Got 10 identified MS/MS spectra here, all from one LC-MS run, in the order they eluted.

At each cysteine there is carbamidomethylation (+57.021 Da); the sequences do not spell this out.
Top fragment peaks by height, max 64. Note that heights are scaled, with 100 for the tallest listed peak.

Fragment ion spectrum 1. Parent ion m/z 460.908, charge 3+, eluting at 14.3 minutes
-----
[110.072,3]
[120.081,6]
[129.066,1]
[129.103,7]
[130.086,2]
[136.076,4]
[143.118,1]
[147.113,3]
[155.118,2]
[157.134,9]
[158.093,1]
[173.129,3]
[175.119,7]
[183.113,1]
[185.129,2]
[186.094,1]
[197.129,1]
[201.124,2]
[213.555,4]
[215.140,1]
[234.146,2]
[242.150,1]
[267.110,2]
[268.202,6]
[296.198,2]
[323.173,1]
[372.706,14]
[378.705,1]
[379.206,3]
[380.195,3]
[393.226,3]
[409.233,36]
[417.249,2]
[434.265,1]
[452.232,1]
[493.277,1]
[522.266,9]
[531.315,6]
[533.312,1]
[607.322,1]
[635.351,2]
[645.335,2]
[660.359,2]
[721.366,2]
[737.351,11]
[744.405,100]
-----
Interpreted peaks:
immonium H 110.072
y1-H2O 129.103
y1-NH3 130.086
y1 147.113
y2 234.146
b2 267.110
b3 380.195
y4 434.265
b4 493.277
y5 531.315
b5 607.322
y6 660.359
b6 721.366
Candidate sequences: {"HELLNNEPTVSK": "highly likely"}
Formula: C59H97N17O21; Protein's organism: Danio rerio; Measured neutral mass: 1379.702 Da

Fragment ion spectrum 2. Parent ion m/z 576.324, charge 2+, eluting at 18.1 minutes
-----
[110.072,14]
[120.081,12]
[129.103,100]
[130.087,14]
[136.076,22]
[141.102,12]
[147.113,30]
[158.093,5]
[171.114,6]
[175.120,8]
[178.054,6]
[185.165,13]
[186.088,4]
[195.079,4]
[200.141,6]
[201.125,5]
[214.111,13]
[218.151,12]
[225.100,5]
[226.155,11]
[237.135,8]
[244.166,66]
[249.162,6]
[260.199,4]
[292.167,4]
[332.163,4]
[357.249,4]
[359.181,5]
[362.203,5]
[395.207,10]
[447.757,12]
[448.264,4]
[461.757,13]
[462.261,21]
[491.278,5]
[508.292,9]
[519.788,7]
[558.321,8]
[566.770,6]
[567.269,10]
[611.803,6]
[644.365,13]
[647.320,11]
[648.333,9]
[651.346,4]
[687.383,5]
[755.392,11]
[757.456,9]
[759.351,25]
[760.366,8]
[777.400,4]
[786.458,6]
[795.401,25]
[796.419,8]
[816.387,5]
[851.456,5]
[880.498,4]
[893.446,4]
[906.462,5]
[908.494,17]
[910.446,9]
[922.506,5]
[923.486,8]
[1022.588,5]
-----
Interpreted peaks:
immonium H 110.072
y1-H2O 129.103
y1-NH3 130.087
y1 147.113
b2 171.114
y2-H2O 226.155
y2 244.166
y3 357.249
b4 395.207
y8++ 447.757
y9++ 491.278
b5 508.292
y10++ 519.788
y6 644.365
y7 757.456
b8-H2O 777.400
b8 795.401
a9 880.498
b9 908.494
Candidate sequences: {"LGSHITGEIPK": "almost certain"}
Formula: C51H86N14O16; Protein's organism: Danio rerio; Measured neutral mass: 1150.633 Da

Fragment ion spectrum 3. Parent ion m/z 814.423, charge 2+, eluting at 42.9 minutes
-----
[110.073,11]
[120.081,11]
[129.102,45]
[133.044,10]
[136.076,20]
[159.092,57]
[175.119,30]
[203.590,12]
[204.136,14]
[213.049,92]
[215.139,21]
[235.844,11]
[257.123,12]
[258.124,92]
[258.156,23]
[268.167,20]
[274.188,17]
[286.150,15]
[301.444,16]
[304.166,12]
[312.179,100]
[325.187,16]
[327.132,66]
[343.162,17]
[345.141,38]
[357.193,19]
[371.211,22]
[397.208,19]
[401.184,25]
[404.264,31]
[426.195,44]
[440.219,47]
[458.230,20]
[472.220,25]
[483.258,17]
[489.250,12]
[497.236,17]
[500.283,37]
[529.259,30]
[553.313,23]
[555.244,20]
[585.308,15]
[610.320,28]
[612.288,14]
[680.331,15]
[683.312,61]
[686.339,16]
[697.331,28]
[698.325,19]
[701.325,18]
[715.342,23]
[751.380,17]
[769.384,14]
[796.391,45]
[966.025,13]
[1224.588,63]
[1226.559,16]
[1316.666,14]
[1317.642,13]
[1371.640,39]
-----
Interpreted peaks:
immonium H 110.073
immonium F 120.081
immonium Y 136.076
y1 175.119
y2 312.179
b3 404.264
internal-YIY 440.219
internal-YIYD 555.244
y10++ 686.339
y9 1224.588
b10 1316.666
y10 1371.640
Candidate sequences: {"KKFPFNYIYDHR": "highly likely"}
Formula: C79H110N20O18; Protein's organism: Danio rerio; Measured neutral mass: 1626.831 Da

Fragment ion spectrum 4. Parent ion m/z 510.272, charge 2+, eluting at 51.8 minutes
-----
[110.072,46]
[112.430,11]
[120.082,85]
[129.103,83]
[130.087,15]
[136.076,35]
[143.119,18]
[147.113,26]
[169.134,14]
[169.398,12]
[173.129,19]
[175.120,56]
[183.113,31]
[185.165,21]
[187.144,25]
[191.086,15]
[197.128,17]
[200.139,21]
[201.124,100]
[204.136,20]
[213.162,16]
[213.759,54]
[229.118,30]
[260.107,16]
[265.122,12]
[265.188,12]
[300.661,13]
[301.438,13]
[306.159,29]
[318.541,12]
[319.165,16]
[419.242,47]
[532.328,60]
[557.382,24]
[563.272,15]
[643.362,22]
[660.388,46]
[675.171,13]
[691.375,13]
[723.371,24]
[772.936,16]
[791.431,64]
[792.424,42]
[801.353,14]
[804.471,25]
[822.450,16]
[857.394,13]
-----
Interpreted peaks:
y1 175.120
a2 201.124
b2 229.118
y2 306.159
y3 419.242
y4 532.328
y5-NH3 643.362
y5 660.388
y6 791.431
Candidate sequences: {"EVMQILMR": "almost certain"}
Formula: C43H78N12O12S2; Protein's organism: Danio rerio; Measured neutral mass: 1018.529 Da

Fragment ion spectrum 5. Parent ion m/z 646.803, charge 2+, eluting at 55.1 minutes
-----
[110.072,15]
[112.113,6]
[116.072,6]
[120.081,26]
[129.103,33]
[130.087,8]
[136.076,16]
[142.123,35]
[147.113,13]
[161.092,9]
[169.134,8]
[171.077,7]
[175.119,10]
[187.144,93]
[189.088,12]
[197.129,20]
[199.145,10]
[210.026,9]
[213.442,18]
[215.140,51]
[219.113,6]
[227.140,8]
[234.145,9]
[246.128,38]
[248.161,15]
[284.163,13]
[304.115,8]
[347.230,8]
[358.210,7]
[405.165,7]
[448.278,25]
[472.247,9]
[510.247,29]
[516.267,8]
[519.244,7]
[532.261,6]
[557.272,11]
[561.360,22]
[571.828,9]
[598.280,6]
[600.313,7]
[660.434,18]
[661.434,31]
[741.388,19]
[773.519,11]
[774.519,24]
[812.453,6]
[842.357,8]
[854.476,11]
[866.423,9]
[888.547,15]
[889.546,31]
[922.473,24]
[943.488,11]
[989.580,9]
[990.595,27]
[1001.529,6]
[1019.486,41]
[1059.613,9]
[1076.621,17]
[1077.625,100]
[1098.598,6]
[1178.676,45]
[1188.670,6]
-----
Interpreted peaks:
immonium H 110.072
immonium F 120.081
immonium Y 136.076
y1 175.119
a2 246.128
y8++ 510.247
y4 532.261
y8 1019.486
Candidate sequences: {"CLPGFWHYGR": "highly likely"}
Formula: C61H81N17O13S; Protein's organism: Danio rerio; Measured neutral mass: 1291.591 Da

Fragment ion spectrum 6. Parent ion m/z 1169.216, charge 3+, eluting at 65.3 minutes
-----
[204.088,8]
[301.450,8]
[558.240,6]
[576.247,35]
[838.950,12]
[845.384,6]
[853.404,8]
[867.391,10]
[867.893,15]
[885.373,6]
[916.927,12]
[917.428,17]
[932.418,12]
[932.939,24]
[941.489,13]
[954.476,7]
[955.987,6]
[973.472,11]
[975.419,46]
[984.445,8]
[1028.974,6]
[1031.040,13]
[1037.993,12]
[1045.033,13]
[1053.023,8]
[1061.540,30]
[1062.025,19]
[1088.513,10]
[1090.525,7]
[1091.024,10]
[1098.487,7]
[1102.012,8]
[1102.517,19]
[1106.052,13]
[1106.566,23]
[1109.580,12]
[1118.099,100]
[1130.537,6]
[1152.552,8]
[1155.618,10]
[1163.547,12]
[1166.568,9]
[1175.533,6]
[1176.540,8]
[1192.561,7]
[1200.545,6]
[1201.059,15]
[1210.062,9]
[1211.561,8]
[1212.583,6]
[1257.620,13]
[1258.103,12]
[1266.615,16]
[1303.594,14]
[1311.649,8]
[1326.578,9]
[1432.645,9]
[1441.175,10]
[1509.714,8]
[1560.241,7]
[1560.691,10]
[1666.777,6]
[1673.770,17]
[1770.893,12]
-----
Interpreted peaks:
y5-H2O 558.240
y5 576.247
b15++ 867.391
b15++ 13C 867.893
b7 885.373
b16++ 916.927
b16++ 13C 917.428
b17++ 973.472
y9 975.419
b8 984.445
b18-NH3++ 1028.974
y20-H2O++ 1053.023
y20++ 1062.025
y10 1088.513
y21++ 1090.525
y21++ 13C 1091.024
b9 1098.487
b19++ 1102.012
b19++ 13C 1102.517
b20++ 1130.537
precursor-NH3+++ 1163.547
y11 1175.533
y11 13C 1176.540
b22-H2O++ 1200.545
b22-NH3++ 1201.059
b10 1211.561
b23-NH3++ 1257.620
y13 1303.594
b11 1326.578
y14 1432.645
y15 1560.691
y16 1673.770
Candidate sequences: {"CVQTHCVVNIDGVNHVLQEGASLPTSNPGCDK": "almost certain"}
Formula: C144H233N45O51S3; Protein's organism: Danio rerio; Measured neutral mass: 3504.626 Da

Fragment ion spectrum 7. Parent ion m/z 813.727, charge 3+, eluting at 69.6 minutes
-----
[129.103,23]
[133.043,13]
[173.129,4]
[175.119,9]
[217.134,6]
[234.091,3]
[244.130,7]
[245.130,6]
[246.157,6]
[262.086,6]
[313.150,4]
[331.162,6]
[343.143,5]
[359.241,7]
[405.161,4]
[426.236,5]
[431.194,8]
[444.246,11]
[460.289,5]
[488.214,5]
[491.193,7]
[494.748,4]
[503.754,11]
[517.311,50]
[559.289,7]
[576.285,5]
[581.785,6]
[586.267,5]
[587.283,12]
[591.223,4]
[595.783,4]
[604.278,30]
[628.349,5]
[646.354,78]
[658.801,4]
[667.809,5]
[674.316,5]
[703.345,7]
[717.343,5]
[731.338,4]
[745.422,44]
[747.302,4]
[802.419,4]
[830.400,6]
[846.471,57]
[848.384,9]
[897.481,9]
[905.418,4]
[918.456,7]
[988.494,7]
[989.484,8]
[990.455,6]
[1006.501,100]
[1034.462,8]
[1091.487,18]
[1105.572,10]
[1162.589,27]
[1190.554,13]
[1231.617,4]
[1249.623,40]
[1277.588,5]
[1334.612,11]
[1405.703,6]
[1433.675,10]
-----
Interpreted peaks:
immonium C(cam) 133.043
y1 175.119
internal-PF-CO 217.134
internal-CT-CO 234.091
internal-DK 244.130
internal-PF 245.130
y2 246.157
internal-CT 262.086
b3-H2O 313.150
b3 331.162
y3 359.241
internal-CPF 405.161
b4-H2O 426.236
internal-PFGE 431.194
b4 444.246
y4 460.289
internal-PFGEG 488.214
y9-H2O++ 494.748
y9++ 503.754
y5 517.311
a5 576.285
b5-H2O 586.267
internal-PFGEGV 587.283
b11++ 595.783
b5 604.278
y6-H2O 628.349
y6 646.354
b13-H2O++ 658.801
b13++ 667.809
b14++ 717.343
y7 745.422
y8 846.471
b8 905.418
y18++ 918.456
y9-H2O 988.494
y9-NH3 989.484
b19++ 990.455
y9 1006.501
b9 1034.462
b10 1091.487
y10 1105.572
y11 1162.589
b11 1190.554
y12-H2O 1231.617
y12 1249.623
b12 1277.588
b13 1334.612
y14 1405.703
b14 1433.675
Candidate sequences: {"SDKICPFGEGVSGVCTVEGTLAR": "almost certain"}
Formula: C102H167N29O36S2; Protein's organism: Danio rerio; Measured neutral mass: 2438.159 Da

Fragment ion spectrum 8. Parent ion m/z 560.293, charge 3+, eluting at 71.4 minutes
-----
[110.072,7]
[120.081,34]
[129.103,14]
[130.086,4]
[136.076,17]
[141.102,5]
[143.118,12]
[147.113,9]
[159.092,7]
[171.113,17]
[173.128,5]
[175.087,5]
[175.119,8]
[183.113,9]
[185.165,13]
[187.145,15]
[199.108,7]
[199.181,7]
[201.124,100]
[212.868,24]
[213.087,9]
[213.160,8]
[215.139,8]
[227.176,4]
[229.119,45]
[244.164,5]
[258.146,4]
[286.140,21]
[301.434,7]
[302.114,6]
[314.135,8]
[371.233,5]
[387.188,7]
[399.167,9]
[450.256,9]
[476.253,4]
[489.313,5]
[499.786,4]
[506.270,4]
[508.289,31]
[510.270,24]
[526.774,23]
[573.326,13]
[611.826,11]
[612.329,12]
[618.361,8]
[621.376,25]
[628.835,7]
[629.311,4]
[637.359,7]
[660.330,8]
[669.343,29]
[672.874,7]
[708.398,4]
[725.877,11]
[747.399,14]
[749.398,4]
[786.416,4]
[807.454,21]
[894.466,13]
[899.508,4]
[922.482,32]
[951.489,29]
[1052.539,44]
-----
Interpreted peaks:
immonium F 120.081
y1-H2O 129.103
y1-NH3 130.086
internal-GI-CO 143.118
y1 147.113
internal-GI 171.113
internal-IT-CO 187.145
internal-LI-CO 199.181
a2 201.124
internal-IT 215.139
internal-LI 227.176
b2 229.119
internal-IDG 286.140
internal-DGIT 387.188
y8++ 476.253
y4 489.313
y9++ 526.774
y11++ 611.826
y11++ 13C 612.329
y5 618.361
y12-H2O++ 660.330
y12++ 669.343
y13++ 725.877
y6 747.399
y7 894.466
y8 951.489
y9 1052.539
Candidate sequences: {"DLIDGITGFEESVRK": "almost certain"}
Formula: C73H119N19O26; Protein's organism: Danio rerio; Measured neutral mass: 1677.857 Da

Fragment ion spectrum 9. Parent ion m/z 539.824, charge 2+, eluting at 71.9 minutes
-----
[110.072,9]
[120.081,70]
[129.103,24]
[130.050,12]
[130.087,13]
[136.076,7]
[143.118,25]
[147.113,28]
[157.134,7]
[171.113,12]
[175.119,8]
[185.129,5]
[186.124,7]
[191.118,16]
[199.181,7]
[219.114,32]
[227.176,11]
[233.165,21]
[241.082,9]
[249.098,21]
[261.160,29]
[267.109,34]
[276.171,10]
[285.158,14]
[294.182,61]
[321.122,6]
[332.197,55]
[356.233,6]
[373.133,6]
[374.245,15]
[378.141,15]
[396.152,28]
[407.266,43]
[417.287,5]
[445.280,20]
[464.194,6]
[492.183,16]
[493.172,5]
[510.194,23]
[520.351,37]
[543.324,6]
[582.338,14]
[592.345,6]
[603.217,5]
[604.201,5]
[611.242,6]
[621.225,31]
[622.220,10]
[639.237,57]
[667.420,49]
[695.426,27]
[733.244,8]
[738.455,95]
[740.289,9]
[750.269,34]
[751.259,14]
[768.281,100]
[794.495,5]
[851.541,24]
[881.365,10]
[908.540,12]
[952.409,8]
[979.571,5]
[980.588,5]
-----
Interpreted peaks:
immonium F 120.081
a2 143.118
b2 171.113
y1 175.119
b3 285.158
y4 582.338
y5 695.426
y6 794.495
y7 908.540
y8 979.571
Candidate sequences: {"VANVILFFR": "highly likely"}
Formula: C53H83N13O11; Protein's organism: Danio rerio; Measured neutral mass: 1077.633 Da
Likely co-fragmented peptide: EHENEEIAFLLFK [z=3] - y1 147.113, b2 267.109, y2 294.182, b3 396.152, y3 407.266, b4 510.194, y4 520.351, b5 639.237, y5 667.420, y6 738.455, b6 768.281, y7 851.541, b7 881.365, b8 952.409, y8 980.588

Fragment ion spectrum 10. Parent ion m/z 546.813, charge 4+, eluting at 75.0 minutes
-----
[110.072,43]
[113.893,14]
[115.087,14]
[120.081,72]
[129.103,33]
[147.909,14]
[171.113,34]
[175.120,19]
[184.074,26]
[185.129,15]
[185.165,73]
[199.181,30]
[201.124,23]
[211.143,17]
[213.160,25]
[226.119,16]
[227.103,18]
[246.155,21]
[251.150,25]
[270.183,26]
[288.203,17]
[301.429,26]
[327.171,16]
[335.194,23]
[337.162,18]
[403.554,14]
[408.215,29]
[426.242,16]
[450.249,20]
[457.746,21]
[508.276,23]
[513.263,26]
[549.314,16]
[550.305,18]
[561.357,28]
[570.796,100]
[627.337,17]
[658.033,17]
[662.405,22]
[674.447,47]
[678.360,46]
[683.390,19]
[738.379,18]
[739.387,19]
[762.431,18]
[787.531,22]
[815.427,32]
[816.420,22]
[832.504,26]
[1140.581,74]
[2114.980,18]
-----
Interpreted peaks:
immonium H 110.072
immonium F 120.081
internal-VA 171.113
y1 175.120
internal-LA 185.129
a2 185.165
internal-LP 211.143
b2 213.160
internal-PE 227.103
internal-HI 251.150
internal-VAV 270.183
internal-AQH 337.162
y6++ 408.215
internal-LAQH 450.249
y7++ 457.746
y13+++ 508.276
y8-H2O++ 513.263
b5 549.314
y4 550.305
y9++ 570.796
y10++ 627.337
y17+++ 658.033
b6 662.405
y5 678.360
y6 815.427
b8 832.504
y9 1140.581
Candidate sequences: {"VLAQHIVAVLPEVHQDLFR": "almost certain"}
Formula: C101H162N28O26; Protein's organism: Danio rerio; Measured neutral mass: 2183.223 Da

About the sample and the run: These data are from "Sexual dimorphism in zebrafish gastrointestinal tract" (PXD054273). The sample was obtained from Danio rerio. GI tract homogenized in 1% SDS with sonication; proteins run ~2 cm into 12% SDS-PAGE, in-gel reduction, alkylation and trypsin digestion; peptides extracted with formic acid/acetonitrile; label-free LC-MS/MS on Q Exactive HF. Recorded for this sample: material: gastrointestinal tract. Enzymatic digestion was performed using trypsin. These are HCD spectra acquired on Q Exactive HF.